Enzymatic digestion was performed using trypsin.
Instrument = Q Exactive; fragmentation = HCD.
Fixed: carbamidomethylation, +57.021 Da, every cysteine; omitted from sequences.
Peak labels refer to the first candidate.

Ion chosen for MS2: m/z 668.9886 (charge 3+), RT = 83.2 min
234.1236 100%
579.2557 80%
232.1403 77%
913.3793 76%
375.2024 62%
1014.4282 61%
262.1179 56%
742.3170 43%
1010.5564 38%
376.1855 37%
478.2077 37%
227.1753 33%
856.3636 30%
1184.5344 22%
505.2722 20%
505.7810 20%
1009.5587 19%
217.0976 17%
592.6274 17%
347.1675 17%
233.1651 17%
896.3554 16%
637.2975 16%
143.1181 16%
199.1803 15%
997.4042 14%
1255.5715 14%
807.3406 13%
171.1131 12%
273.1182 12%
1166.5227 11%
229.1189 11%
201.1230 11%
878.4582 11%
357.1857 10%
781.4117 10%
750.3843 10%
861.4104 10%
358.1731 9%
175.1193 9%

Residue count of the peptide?
Its length is 18 residues.

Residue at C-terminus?
Arginine, R.

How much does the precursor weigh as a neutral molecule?
The expression (m/z − 1.00728) × 3 evaluates to 2003.944 Da.

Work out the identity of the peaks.
234.1236 [a2], 579.2557 [y5], 232.1403 [y2], 913.3793 [y8], 375.2024 [b3], 1014.4282 [y9], 262.1179 [b2], 742.3170 [y6], 376.1855 [int. LFD], 478.2077 [y4], 856.3636 [y7], 1184.5344 [y11], 347.1675 [y3], 896.3554 [y8-NH3], 637.2975 [b5], 143.1181 [int. GL-CO], 997.4042 [y9-NH3], 1255.5715 [y12], 171.1131 [int. GL], 273.1182 [int. TGN], 1166.5227 [y11-H2O], 229.1189 [int. DI], 201.1230 [int. DI-CO], 750.3843 [b6], 861.4104 [b8-NH3], 358.1731 [b3-NH3], 175.1193 [y1]

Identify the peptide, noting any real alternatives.
NFLFDIAGLTGNYTMDGR 0.99

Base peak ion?
The peak at m/z 234.1236 is assigned to a2, which represents the first 2 residues (NF), charge 1+, minus CO.